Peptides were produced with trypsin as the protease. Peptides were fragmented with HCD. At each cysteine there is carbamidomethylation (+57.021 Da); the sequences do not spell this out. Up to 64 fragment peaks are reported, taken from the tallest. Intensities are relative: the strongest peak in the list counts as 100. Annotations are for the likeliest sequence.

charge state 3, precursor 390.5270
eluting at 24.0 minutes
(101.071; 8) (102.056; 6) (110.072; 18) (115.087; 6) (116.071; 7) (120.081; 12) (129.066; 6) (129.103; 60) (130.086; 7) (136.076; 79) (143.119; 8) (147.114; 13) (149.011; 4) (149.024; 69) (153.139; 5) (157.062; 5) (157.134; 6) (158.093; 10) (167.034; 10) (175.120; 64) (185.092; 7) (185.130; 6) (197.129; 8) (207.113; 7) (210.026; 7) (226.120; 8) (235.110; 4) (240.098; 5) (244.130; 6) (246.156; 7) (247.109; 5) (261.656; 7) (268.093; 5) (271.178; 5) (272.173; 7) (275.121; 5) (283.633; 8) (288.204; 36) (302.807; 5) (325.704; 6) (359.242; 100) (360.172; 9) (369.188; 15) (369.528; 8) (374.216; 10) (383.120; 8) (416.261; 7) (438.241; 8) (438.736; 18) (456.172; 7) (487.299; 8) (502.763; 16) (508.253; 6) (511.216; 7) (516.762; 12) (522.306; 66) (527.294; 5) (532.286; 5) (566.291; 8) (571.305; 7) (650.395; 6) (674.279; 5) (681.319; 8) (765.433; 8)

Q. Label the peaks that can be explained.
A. [(175.120, "y1+ +R"), (288.204, "y2+ +L"), (359.242, "y3+ +A"), (522.306, "y4+ +Y"), (261.656, "y4++"), (650.395, "y5+ +K"), (325.704, "y5++"), (765.433, "y6+ +D"), (158.093, "y1-NH3+"), (271.178, "y2-NH3+"), (374.216, "y6-H2O++"), (438.241, "y7-H2O++"), (438.736, "y7-NH3++"), (502.763, "y8-H2O++"), (456.172, "b4-CH4SO+"), (157.134, "internal AL-CO"), (185.130, "internal AL"), (207.113, "internal YA-CO"), (235.110, "internal YA"), (244.130, "internal DK"), (101.071, "imm Q"), (102.056, "imm E"), (136.076, "imm Y")]

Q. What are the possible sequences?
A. M(ox)EQDKYALR [99%]

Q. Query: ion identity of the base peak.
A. The m/z 359.242 peak is y3+, meaning the last 3 residues (ALR), charge 1+.

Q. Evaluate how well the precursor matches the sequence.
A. The error is +3.9 ppm, given a calculated m/z of 390.5255.